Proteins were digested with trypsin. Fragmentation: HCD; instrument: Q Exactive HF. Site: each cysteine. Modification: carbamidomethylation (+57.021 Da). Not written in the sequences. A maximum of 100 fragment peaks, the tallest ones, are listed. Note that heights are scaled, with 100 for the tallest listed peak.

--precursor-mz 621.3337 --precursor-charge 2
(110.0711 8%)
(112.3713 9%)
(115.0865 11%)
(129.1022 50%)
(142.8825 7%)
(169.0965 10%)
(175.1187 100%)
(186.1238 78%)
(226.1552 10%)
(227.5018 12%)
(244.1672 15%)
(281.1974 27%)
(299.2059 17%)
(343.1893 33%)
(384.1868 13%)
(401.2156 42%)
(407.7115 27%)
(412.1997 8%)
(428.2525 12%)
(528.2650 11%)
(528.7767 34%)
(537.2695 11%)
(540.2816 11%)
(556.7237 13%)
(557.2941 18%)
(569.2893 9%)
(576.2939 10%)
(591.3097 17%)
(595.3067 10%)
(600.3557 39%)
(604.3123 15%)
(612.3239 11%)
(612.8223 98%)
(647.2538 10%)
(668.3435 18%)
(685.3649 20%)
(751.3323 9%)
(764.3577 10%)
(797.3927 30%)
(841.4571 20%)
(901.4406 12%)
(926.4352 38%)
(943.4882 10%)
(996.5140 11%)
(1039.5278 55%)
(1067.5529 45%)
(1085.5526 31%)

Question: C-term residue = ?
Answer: Arginine, R.

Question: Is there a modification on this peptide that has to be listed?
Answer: Negative.

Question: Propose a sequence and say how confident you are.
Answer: GKLEEQRPER
Confidence: 0.99

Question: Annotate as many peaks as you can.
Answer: b2-17 at 169.0965 | y1 at 175.1187 | b2 at 186.1238 | b3-18 at 281.1974 | b3 at 299.2059 | y5(2+) at 343.1893 | y3-17 at 384.1868 | y3 at 401.2156 | y6(2+) at 407.7115 | b4 at 428.2525 | y8(2+) at 528.7767 | y4-17 at 540.2816 | b5 at 557.2941 | p-18(2+) at 612.3239 | p-17(2+) at 612.8223 | y5-17 at 668.3435 | b6 at 685.3649 | y6-17 at 797.3927 | b7 at 841.4571 | y7-17 at 926.4352 | y8-17 at 1039.5278 | b9 at 1067.5529

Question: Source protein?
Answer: Translationally-controlled tumor protein (TPT1, Q5E984), residues 101 to 110 (not unique: other genes encoding it, 1).

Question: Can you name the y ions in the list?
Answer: y1, y3, y5, y6 and y8.